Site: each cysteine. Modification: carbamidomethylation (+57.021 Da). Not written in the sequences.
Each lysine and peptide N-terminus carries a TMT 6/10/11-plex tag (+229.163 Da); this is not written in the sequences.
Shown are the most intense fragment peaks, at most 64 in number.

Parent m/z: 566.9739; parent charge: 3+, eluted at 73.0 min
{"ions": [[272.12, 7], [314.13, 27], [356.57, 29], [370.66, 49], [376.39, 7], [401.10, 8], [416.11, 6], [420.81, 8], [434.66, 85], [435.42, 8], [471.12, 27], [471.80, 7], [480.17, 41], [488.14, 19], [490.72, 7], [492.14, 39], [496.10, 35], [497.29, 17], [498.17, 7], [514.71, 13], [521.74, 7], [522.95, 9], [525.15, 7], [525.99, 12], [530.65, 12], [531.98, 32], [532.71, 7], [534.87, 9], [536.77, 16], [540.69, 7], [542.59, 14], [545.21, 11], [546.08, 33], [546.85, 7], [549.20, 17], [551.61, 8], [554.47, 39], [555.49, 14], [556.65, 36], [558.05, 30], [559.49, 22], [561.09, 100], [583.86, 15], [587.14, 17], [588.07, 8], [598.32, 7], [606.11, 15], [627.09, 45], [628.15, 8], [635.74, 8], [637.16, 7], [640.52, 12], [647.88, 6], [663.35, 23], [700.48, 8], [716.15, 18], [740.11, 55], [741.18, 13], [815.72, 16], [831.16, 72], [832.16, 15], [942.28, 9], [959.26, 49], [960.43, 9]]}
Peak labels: y3 at 401.10; y4 at 488.14; y5 at 587.14; y6 at 716.15; y7 at 831.16; y7++ at 416.11; y8 at 959.26; y8++ at 480.17; y9++ at 536.77; b2 at 496.10; b3 at 627.09; b3++ at 314.13; b4 at 740.11; b4++ at 370.66; b5++ at 434.66; b6++ at 492.14; b7++ at 556.65; b8++ at 606.11; y8-NH3 at 942.28; y8-H2O++ or y4-NH3 at 471.12; p-H2O+++ at 561.09; y5 iso1 at 588.07; b3 iso1 at 628.15; b4 iso1 at 741.18; y7 iso1 at 832.16; y8 iso1 at 960.43
Peptide: EHMIQN(deam)EVSILR
Match confidence: very high, 98%
Also possible: none in contention
Modifications: deamidation on N6 | Molecular formula: C70[13C]4H124N19[15N]O23S | Calculated monoisotopic mass: 1697.8973 Da | Intensity explained: 62% | Cleavages seen: 8 of 11 | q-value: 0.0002 | Protein match: Serine/threonine-protein kinase DCLK1 (Dclk1, Q9JLM8) | Residues: 446-457 | Order not fixed by the main ion series: E1-H2, I10-R12

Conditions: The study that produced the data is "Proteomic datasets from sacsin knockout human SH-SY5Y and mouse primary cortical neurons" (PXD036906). The sample was prepared from Mus musculus. The protease here was trypsin. Which fragmentation method? CID. Fragments were measured at unit resolution, so match them within 0.5 m/z.